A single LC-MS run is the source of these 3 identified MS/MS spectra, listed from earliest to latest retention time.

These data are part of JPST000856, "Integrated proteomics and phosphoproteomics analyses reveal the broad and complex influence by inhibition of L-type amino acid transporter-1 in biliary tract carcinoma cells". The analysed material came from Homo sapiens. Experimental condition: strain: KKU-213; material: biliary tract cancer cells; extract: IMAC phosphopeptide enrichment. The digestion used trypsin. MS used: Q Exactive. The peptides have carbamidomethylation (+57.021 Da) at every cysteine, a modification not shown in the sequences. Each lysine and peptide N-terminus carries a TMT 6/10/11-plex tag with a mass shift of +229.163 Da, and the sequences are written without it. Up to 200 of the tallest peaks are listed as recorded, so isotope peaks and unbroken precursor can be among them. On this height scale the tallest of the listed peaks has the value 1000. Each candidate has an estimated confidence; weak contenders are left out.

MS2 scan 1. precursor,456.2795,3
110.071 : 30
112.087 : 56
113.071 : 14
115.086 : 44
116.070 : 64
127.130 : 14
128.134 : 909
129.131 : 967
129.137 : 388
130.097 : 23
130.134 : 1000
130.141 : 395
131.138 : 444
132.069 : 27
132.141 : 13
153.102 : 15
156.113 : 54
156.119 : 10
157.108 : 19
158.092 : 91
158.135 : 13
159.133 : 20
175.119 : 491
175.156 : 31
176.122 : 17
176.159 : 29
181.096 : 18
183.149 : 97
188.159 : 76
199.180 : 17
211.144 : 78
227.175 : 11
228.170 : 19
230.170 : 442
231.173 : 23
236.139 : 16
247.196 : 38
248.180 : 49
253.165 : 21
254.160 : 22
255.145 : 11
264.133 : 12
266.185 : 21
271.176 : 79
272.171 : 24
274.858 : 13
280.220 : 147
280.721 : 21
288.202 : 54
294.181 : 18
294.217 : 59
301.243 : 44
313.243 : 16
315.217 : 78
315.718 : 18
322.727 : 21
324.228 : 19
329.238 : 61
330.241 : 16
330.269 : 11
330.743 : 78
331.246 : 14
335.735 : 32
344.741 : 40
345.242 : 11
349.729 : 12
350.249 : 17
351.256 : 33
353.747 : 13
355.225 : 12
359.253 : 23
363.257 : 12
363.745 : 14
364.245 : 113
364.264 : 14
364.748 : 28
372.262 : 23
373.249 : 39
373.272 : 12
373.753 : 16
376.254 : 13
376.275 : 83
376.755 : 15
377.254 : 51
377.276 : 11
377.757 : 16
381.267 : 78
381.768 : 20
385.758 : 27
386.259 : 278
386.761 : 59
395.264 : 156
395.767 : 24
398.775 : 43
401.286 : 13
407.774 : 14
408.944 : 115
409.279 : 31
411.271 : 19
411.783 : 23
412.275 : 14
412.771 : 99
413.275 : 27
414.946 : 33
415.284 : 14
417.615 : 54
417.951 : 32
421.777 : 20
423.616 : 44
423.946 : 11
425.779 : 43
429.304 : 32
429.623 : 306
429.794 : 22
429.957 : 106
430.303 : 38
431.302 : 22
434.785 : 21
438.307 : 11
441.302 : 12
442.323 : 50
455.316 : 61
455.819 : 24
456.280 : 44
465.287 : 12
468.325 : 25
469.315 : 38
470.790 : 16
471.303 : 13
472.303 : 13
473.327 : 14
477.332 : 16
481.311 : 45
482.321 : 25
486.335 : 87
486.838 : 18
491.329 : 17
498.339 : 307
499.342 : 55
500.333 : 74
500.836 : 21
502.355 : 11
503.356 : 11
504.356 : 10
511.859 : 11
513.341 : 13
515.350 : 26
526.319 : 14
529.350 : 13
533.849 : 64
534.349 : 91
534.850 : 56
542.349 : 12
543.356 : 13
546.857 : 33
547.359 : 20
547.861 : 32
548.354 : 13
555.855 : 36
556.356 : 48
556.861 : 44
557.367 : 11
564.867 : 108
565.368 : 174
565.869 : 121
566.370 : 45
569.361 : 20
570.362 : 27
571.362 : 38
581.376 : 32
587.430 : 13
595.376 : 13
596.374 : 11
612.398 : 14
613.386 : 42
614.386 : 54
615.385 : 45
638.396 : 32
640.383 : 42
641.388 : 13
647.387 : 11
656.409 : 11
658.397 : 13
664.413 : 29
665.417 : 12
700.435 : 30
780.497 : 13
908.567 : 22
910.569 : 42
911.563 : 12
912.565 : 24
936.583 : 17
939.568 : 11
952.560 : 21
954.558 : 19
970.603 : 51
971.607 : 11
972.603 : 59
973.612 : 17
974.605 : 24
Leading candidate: KTT[Phospho]PILR - 0.95
PTMs: phosphorylation on T3
Monoisotopic mass: 1365.8151 Da
Peak annotations: immonium R-NH3 at 112.09; reporter ion at 127.13; reporter ion at 128.13; reporter ion at 129.13; reporter ion at 129.14; reporter ion at 130.13; reporter ion at 130.14; reporter ion at 131.14; reporter ion M+1 at 132.14; y1-H2O at 157.11; y1-NH3 at 158.09; y1 at 175.12; y1 M+1 at 176.12; whole tag at 230.17; whole tag M+1 at 231.17; y2-NH3 at 271.18; y2 at 288.20; b1++ at 294.22; int. PIL at 324.23; b2-H2O++ at 335.74; b2++ at 344.74; b2++ M+1 at 345.24; b3-H3PO4++ at 386.26; b3-H3PO4++ M+1 at 386.76; y3 at 401.29; p-H3PO4+++ at 423.62; b4-H3PO4++ at 434.79; p+++ at 456.28; y4-NH3 at 481.31; b5-H3PO4++ at 491.33; y4 at 498.34; y4 M+1 at 499.34; y5-H3PO4 at 581.38; b1 at 587.43

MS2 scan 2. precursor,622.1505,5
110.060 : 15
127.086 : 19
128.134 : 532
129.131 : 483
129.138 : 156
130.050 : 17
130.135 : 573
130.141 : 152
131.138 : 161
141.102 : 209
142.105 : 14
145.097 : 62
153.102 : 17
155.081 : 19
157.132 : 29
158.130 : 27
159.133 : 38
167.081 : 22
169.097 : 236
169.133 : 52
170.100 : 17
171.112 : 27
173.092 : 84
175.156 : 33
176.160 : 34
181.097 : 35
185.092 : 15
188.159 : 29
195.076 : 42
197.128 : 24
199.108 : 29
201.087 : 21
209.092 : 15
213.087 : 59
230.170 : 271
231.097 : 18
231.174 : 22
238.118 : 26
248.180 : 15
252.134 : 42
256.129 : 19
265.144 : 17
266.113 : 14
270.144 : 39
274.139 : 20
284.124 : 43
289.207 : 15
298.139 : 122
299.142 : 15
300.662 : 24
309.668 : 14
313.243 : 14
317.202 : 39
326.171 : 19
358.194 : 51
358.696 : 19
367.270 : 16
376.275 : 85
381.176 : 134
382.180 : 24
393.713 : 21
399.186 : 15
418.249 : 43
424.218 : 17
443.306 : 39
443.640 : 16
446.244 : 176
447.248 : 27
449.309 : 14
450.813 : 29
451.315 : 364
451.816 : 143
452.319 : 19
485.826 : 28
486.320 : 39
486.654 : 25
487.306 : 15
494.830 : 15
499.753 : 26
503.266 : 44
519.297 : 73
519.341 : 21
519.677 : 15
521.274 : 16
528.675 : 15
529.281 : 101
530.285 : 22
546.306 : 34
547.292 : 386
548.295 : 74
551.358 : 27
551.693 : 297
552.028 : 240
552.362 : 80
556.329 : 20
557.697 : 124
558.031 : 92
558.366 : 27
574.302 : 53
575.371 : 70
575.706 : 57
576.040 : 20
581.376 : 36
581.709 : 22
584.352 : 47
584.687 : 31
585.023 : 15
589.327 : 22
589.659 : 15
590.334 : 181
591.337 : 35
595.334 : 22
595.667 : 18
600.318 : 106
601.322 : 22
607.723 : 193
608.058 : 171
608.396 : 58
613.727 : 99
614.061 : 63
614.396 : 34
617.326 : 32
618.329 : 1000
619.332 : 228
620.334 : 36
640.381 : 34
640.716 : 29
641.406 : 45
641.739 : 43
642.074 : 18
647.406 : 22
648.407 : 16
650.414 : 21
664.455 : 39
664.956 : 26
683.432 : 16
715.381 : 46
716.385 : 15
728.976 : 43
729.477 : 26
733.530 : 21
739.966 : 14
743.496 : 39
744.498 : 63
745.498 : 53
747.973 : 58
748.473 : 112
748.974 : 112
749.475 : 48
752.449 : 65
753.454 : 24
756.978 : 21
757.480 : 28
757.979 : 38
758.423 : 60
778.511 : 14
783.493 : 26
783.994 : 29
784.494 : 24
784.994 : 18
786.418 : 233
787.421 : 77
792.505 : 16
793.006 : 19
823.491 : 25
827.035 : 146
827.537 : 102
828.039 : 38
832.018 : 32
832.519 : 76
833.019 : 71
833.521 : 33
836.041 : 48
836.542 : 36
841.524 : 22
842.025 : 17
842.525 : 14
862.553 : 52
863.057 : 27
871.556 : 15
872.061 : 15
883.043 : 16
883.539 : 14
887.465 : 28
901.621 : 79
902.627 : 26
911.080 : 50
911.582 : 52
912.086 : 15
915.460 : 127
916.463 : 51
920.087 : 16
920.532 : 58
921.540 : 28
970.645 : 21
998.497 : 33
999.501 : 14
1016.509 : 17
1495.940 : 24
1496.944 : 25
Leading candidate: SETAPAETATPAPVEKS[Phospho]PAKK - 0.99
PTMs: phosphorylation on S17
Monoisotopic mass: 3105.7134 Da
Peak annotations: reporter ion at 128.13; reporter ion at 129.13; reporter ion at 129.14; reporter ion at 130.14; reporter ion at 130.14; reporter ion at 131.14; int. AP-CO at 141.10; int. AP-CO M+1 at 142.11; int. TA-CO at 145.10; int. TA-H2O at 155.08; int. AP at 169.10; int. PV-CO at 169.13; int. AP M+1 at 170.10; int. TP-CO at 171.11; int. TA at 173.09; int. TP-H2O at 181.10; int. PV at 197.13; int. TP at 199.11; int. AE at 201.09; int. ET-H2O at 213.09; whole tag at 230.17; int. ET at 231.10; whole tag M+1 at 231.17; int. TAP-H2O at 252.13; int. TAT-H2O at 256.13; int. TAP at 270.14; int. TAT at 274.14; a1 at 289.21; int. PAE at 298.14; int. PAE M+1 at 299.14; b1 at 317.20; int. PVE at 326.17; y2++ at 367.27; y1 at 376.28; int. ETAP at 399.19; a2 at 418.25; b2 at 446.24; b2 M+1 at 447.25; y4++ at 451.32; y4++ M+1 at 451.82; y4++ M+2 at 452.32; y5-H3PO4++ at 485.83; int. EK at 487.31; a3 at 519.30; b3-H2O at 529.28; b3-H2O M+1 at 530.29; b3 at 547.29; b3 M+1 at 548.30; y9+++ at 584.35; y9+++ M+1 at 584.69; y9+++ M+2 at 585.02; a4 at 590.33; a4 M+1 at 591.34; b4-H2O at 600.32; b4-H2O M+1 at 601.32; b4 at 618.33; b4 M+1 at 619.33; b4 M+2 at 620.33; y11+++ at 640.38; y11+++ M+1 at 640.72; y6-H3PO4++ at 664.46; y6-H3PO4++ M+1 at 664.96; int. PVEK at 683.43; b5 at 715.38; b5 M+1 at 716.39; y7-H3PO4++ at 728.98; y7-H3PO4++ M+1 at 729.48; y2 at 733.53; a6 at 758.42; y8-H3PO4++ at 778.51; b6 at 786.42; b6 M+1 at 787.42; y9-H3PO4++ at 827.04; y9-H3PO4++ M+1 at 827.54; y9-H3PO4++ M+2 at 828.04; y10-H3PO4++ at 862.55; y10-H3PO4++ M+1 at 863.06; a7 at 887.47; y4 at 901.62; y4 M+1 at 902.63; y11-H3PO4++ at 911.08; y11-H3PO4++ M+1 at 911.58; y11-H3PO4++ M+2 at 912.09; b7 at 915.46; b7 M+1 at 916.46; y5-H3PO4 at 970.65; b8-H2O at 998.50; b8-H2O M+1 at 999.50; b8 at 1016.51

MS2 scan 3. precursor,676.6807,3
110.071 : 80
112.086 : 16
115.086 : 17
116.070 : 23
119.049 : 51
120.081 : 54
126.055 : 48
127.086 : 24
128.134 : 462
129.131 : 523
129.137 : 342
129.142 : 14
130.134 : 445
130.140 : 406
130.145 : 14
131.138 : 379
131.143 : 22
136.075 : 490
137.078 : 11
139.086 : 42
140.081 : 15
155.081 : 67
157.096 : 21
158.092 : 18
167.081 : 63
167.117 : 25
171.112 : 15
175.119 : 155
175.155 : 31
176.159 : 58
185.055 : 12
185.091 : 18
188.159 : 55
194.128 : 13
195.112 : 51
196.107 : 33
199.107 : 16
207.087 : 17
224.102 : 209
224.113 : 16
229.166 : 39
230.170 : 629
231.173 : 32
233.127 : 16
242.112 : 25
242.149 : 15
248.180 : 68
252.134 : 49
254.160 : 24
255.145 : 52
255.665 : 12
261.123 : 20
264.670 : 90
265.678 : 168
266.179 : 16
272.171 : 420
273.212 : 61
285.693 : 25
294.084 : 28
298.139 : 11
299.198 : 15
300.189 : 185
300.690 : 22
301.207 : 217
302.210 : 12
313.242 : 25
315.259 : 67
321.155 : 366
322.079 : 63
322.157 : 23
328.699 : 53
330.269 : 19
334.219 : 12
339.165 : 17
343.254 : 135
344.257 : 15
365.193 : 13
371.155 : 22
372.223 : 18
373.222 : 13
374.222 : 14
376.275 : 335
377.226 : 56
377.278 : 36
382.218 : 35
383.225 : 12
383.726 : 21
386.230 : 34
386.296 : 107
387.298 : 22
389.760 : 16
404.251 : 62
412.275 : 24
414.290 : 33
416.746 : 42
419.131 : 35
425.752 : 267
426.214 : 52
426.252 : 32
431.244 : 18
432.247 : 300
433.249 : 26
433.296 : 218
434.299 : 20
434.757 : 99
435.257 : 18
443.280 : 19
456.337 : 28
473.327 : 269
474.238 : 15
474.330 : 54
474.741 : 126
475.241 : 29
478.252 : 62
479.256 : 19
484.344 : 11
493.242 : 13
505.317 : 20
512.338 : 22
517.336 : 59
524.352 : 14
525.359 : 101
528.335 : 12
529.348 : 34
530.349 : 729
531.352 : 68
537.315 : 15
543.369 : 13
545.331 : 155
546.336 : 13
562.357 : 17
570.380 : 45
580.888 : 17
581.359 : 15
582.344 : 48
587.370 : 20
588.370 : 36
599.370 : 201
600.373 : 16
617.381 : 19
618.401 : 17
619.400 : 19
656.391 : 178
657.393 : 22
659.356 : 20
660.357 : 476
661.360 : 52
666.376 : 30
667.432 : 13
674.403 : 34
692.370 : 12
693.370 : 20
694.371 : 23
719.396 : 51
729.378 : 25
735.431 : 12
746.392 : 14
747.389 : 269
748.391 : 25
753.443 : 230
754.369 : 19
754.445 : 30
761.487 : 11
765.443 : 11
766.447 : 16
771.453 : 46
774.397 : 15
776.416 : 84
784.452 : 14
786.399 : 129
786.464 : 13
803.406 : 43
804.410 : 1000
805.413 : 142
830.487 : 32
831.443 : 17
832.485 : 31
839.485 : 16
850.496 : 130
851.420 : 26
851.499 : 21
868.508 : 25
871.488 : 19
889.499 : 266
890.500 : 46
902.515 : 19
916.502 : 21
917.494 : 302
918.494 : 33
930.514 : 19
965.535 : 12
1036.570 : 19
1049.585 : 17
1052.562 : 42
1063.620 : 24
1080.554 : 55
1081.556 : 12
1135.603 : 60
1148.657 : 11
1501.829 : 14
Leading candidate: AMLDSGIYPPGS[Phospho]PGK - 0.99
PTMs: phosphorylation on S12
Monoisotopic mass: 2027.0205 Da
Peak annotations: int. PG-CO at 127.09; reporter ion at 128.13; reporter ion at 129.13; reporter ion at 129.14; reporter ion at 129.14; reporter ion at 130.13; reporter ion at 130.14; reporter ion at 130.15; reporter ion at 131.14; reporter ion at 131.14; immonium Y at 136.08; immonium Y M+1 at 137.08; int. PG at 155.08; int. PP-CO at 167.12; int. GI at 171.11; int. PP at 195.11; whole tag at 230.17; whole tag M+1 at 231.17; int. YP-CO at 233.13; int. PPG at 252.13; int. YP at 261.12; y3++ at 265.68; y3++ M+1 at 266.18; a1 at 273.21; y4-H3PO4++ at 300.19; y4-H3PO4++ M+1 at 300.69; b1 at 301.21; b1 M+1 at 302.21; int. PGS[Phospho] at 322.08; y5-H3PO4++ at 328.70; y1 at 376.28; y6-H3PO4++ at 377.23; y1 M+1 at 377.28; a2 at 404.25; int. PPGS[Phospho] at 419.13; y7-H3PO4++ at 425.75; y6++ at 426.21; y7-H3PO4++ M+1 at 426.25; b2 at 432.25; b2 M+1 at 433.25; y2 at 433.30; y2 M+1 at 434.30; y7++ at 474.74; y7++ M+1 at 475.24; y3-H2O at 512.34; a3 at 517.34; y3 at 530.35; y3 M+1 at 531.35; b3 at 545.33; b3 M+1 at 546.34; y4-H3PO4 at 599.37; y4-H3PO4 M+1 at 600.37; y5-H3PO4 at 656.39; y5-H3PO4 M+1 at 657.39; b4 at 660.36; b4 M+1 at 661.36; y12-H3PO4++ at 693.37; a5 at 719.40; b5-H2O at 729.38; b5 at 747.39; b5 M+1 at 748.39; y6-H3PO4 at 753.44; y5 at 754.37; y6-H3PO4 M+1 at 754.45; a6 at 776.42; b6-H2O at 786.40; b6 at 804.41; b6 M+1 at 805.41; y7-H3PO4 at 850.50; y6 at 851.42; y7-H3PO4 M+1 at 851.50; a7 at 889.50; a7 M+1 at 890.50; b7 at 917.49; b7 M+1 at 918.49; a8 at 1052.56; b8 at 1080.55; b8 M+1 at 1081.56